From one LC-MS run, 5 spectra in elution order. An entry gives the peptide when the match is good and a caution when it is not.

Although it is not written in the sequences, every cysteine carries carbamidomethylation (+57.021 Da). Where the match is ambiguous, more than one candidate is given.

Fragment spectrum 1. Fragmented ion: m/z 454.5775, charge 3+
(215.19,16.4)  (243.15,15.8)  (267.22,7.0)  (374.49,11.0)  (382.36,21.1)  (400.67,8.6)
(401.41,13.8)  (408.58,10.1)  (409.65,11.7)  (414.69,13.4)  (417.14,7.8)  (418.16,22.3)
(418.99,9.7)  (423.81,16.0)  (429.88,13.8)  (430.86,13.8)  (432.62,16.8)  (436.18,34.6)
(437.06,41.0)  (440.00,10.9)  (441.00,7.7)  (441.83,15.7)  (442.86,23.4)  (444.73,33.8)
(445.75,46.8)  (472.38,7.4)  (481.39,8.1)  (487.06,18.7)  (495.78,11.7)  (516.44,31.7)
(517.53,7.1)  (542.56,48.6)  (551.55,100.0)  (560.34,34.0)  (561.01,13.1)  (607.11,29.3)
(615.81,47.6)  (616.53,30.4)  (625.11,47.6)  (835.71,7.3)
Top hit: IEEHHTVDIIR
Confidence: 99%
Assignments: y3 at 401.41 | y4 at 516.44 | y8++ at 495.78 | y9++ at 560.34 | y10++ at 625.11 | y10+++ at 417.14 | b2 at 243.15 | b6++ at 374.49 | b7++ at 423.81 | y7-H2O at 835.71 | y8-H2O++ at 487.06 | b8-H2O++ at 472.38 | a2 at 215.19 | b8++ or a4 at 481.39 | y4 isotope at 517.53

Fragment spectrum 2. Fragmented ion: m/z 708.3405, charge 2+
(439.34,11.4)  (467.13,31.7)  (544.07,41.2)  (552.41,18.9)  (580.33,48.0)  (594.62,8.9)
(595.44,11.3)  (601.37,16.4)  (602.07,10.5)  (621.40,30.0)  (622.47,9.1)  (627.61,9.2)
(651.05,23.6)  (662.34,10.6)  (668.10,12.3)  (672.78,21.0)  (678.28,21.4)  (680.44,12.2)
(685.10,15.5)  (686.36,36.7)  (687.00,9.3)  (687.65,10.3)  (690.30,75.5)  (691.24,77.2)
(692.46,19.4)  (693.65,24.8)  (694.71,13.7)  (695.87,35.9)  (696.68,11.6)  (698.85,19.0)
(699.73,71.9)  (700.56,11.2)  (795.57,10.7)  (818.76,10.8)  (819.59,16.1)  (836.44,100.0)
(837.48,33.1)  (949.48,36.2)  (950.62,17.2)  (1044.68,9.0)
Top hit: DVDHIQSPMFAR
Confidence: 99%
Assignments: y5 at 621.40 | y7 at 836.44 | y8 at 949.48 | y9++ at 544.07 | y10++ at 601.37 | y11++ at 651.05 | b4 at 467.13 | b5 at 580.33 | prec-H2O++ at 699.73 | y5 isotope at 622.47 | y7 isotope at 837.48 | y8 isotope at 950.62

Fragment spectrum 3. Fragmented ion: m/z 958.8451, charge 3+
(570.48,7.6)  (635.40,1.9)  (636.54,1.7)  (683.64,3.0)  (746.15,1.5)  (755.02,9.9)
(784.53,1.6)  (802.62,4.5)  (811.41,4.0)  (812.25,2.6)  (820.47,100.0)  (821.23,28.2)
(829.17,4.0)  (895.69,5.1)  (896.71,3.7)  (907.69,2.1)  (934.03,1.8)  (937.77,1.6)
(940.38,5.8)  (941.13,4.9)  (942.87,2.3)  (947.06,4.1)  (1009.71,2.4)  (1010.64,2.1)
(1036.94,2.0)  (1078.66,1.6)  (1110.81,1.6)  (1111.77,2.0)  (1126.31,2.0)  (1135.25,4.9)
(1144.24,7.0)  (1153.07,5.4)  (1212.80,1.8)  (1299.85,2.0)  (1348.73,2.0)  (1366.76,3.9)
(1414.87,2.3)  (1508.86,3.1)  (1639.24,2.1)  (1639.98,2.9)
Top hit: VEHNITNIDGATTPPTAVASTTIPVNIK
Confidence: 60%
Assignments: y5 at 570.48 | y6 at 683.64 | y15 at 1508.86 | y15++ at 755.02 | b13 at 1366.76 | b23++ at 1153.07 | b18-H2O++ at 907.69 | b23-H2O++ at 1144.24

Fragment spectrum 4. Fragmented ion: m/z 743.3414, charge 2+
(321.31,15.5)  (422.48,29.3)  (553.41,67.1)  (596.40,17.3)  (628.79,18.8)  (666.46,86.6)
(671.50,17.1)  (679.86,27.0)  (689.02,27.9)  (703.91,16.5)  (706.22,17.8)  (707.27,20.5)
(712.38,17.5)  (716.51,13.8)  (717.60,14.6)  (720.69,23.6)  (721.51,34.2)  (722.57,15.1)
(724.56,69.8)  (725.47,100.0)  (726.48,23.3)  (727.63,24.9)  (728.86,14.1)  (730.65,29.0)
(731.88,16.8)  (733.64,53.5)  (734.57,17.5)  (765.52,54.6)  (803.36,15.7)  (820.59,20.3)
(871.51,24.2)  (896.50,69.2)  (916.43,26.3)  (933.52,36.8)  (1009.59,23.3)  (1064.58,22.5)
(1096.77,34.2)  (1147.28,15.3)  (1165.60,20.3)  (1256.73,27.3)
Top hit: NDCSLMVLMTSSK
Confidence: 99%
Assignments: y3 at 321.31 | y4 at 422.48 | y5 at 553.41 | y6 at 666.46 | y7 at 765.52 | y8 at 896.50 | y9 at 1009.59 | y10 at 1096.77 | y11 at 1256.73 | b6 at 721.51 | b7 at 820.59 | b8 at 933.52 | b9 at 1064.58 | b10 at 1165.60 | b7-NH3 at 803.36 | b8-NH3 at 916.43 | b6 isotope at 722.57

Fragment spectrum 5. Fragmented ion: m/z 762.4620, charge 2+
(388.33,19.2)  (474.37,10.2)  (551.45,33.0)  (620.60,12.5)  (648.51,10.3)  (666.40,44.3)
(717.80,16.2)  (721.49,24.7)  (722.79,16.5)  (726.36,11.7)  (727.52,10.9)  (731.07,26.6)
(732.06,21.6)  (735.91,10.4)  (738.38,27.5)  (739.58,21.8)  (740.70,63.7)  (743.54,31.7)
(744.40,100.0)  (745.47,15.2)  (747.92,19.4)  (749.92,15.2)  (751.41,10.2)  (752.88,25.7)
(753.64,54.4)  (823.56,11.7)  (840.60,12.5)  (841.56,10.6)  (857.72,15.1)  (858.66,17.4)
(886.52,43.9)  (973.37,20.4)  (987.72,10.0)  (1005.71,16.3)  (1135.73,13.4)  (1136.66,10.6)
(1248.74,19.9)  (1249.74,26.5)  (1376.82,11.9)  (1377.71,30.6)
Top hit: not identified

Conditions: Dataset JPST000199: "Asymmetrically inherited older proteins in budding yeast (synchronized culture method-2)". Sample species: Saccharomyces cerevisiae. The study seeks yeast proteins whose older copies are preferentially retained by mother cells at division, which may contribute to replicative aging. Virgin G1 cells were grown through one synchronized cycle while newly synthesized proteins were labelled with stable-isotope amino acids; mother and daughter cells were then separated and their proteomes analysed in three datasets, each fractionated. Sample conditions: run type: fraction series; material: mother cells; time: one synchronized cell cycle from virgin G1 cells; fraction: 8. Proteins were cut into peptides with trypsin. The instrument in this experiment was LTQ Orbitrap. Fragment masses are of low resolution, good to about 0.5 m/z.